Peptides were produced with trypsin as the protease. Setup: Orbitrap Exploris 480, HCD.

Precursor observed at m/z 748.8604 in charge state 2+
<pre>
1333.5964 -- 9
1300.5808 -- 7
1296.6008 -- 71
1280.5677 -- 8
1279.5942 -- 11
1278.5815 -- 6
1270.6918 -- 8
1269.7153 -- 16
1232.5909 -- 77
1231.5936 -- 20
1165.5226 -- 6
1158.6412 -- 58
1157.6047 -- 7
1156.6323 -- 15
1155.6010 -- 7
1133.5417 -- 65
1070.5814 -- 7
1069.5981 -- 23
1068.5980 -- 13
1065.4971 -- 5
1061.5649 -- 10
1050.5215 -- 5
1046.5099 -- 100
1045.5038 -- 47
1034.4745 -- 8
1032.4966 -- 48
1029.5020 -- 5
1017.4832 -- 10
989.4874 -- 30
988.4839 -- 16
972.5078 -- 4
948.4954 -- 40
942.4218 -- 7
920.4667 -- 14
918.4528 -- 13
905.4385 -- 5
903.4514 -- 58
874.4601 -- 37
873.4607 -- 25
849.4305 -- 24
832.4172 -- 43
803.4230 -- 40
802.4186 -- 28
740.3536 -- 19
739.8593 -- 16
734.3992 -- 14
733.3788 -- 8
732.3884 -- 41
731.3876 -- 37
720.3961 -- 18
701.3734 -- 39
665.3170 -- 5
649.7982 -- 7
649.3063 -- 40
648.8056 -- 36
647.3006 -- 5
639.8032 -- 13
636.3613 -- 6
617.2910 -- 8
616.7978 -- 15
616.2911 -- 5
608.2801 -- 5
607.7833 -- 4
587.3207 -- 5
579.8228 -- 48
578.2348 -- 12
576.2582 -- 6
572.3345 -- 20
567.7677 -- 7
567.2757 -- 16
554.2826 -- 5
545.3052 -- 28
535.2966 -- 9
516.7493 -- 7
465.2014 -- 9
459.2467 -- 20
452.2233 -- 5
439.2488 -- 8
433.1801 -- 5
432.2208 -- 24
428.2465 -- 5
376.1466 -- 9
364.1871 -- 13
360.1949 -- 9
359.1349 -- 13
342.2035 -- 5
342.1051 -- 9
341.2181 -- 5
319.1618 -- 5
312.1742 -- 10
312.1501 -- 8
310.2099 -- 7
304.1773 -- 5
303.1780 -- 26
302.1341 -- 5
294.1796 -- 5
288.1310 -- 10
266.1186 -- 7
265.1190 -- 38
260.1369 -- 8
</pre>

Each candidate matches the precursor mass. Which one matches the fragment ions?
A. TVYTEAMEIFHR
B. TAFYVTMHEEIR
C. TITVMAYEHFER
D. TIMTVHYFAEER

Candidate A: TVYTEAMEIFHR. Totals of matched b and y ions: 15 for A, 0 for B, 1 for C and 0 for D.

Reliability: firm, 99%
Ions assigned:
y2: 312.1742
y3: 459.2467
y4: 572.3345
y5: 701.3734
y6: 832.4172
y7: 903.4514
y7++: 452.2233
y8: 1032.4966
y8++: 516.7493
y9: 1133.5417
y9++: 567.2757
y10: 1296.6008
y10++: 648.8056
b3: 364.1871
b6: 665.3170
y10-H2O: 1278.5815
y10-NH3: 1279.5942
y10-H2O++: 639.8032
b5-H2O: 576.2582
b6-H2O: 647.3006
p-H2O++: 739.8593
p-NH3++: 740.3536
int TEA: 302.1341
int YTEA: 465.2014
y10++ isotope: 649.3063
Probably co-isolated: YTWGDAAWLEQR (2+), giving b2 265.1190, y2 303.1780, y3 432.2208, y4 545.3052, y5 731.3876, y6 802.4186, y7 873.4607, y8 988.4839, y9 1045.5038, y10 1231.5936